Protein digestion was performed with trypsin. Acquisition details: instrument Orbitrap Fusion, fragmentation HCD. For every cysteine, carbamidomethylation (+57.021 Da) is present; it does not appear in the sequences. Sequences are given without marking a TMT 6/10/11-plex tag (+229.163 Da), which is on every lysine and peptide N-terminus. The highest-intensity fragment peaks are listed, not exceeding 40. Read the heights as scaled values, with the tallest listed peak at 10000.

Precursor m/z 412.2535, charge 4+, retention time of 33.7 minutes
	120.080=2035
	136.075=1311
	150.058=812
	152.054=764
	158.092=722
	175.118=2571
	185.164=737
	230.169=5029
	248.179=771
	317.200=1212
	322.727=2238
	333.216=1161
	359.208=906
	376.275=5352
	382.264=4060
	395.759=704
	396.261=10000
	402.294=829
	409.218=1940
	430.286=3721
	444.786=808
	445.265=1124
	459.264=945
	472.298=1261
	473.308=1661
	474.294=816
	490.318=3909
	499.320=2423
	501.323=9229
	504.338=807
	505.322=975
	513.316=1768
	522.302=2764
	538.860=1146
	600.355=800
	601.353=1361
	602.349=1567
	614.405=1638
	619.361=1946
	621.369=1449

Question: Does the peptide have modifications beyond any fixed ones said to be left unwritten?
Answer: No, nothing to report.

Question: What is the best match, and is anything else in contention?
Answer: KGFPHVIYAR
Conf.: high
Close rivals: none

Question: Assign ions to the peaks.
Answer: 120.08 imm F | 136.08 imm Y | 158.09 y1-NH3 | 175.12 y1 | 230.17 tag ion | 322.73 b2(2+) | 396.26 b3(2+) | 409.22 y3 | 444.79 b4(2+) | 513.32 b5(2+) | 522.30 y4 | 621.37 y5

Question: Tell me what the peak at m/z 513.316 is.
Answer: The signal at m/z 513.316 is annotated b5(2+): the first 5 residues (KGFPH), charge 2+.